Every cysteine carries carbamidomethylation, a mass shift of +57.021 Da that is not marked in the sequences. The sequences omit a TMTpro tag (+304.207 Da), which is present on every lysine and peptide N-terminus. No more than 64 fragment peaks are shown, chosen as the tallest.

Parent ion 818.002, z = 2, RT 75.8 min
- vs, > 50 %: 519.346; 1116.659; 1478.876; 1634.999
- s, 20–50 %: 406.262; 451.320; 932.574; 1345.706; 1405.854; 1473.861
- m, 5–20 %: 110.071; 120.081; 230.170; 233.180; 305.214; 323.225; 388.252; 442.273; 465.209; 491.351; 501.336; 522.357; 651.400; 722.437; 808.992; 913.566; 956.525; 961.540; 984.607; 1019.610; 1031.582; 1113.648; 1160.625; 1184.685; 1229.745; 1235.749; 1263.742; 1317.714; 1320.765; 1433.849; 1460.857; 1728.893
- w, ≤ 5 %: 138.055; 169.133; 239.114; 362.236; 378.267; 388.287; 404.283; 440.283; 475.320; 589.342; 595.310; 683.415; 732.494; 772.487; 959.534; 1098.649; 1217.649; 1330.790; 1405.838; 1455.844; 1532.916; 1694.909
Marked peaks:
mz,ion
305.214,intact tag
378.267,a1
406.262,b1
451.320,y1
491.351,a2
501.336,b2-H2O
519.346,b2
522.357,y2
595.310,int(PSPLAE)
651.400,y3
722.437,y4
808.992,precursor-H2O^2
913.566,b6
932.574,y6
984.607,b7
1019.610,y7
1098.649,y8-H2O
1113.648,b8
1116.659,y8
1184.685,b9
1229.745,y9
1634.999,precursor
Candidate sequences: {"TIPSPLAEAK": 0.99}
PTMs: only the fixed ones | Calculated mass: 1633.9900 Da | Intensity explained: 56% | Cleavages seen: 8 of 9 | Organism: Rattus norvegicus | Residues the ladder does not order: P5-L6

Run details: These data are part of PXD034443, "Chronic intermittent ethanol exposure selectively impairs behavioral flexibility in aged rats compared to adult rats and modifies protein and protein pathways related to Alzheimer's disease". Material from Rattus norvegicus was analysed. Proteolysis: trypsin. Spectra from Q Exactive HF.